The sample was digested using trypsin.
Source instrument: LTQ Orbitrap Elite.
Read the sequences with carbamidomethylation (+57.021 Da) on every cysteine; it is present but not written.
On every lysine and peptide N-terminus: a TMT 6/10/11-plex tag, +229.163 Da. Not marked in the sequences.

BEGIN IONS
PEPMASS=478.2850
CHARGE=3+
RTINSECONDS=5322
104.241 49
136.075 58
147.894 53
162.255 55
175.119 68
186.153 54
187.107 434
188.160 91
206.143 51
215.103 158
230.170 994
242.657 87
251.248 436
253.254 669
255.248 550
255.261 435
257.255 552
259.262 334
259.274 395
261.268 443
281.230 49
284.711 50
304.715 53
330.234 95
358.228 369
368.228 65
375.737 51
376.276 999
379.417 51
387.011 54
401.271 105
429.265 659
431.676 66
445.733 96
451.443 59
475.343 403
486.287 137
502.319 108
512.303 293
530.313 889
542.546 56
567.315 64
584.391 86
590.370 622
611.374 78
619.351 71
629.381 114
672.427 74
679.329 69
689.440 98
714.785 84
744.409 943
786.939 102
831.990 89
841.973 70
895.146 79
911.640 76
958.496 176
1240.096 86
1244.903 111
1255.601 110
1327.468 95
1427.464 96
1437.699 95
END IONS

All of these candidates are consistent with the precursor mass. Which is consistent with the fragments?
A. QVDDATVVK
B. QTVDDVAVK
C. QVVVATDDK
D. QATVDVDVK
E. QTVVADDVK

The answer is QATVDVDVK, option D.

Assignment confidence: 99%
Fragment annotation:
- 376.276: y1 +K
- 475.343: y2 +V
- 590.370: y3 +D
- 689.440: y4 +V
- 358.228: b1 +Q
- 429.265: b2 +A
- 530.313: b3 +T
- 629.381: b4 +V
- 744.409: b5 +D
- 958.496: b7 +VD
- 512.303: b3-H2O
- 611.374: b4-H2O
- 330.234: a1
- 401.271: a2
- 502.319: a3
- 187.107: internal VD-CO
- 215.103: internal VD
- 230.170: cleaved tag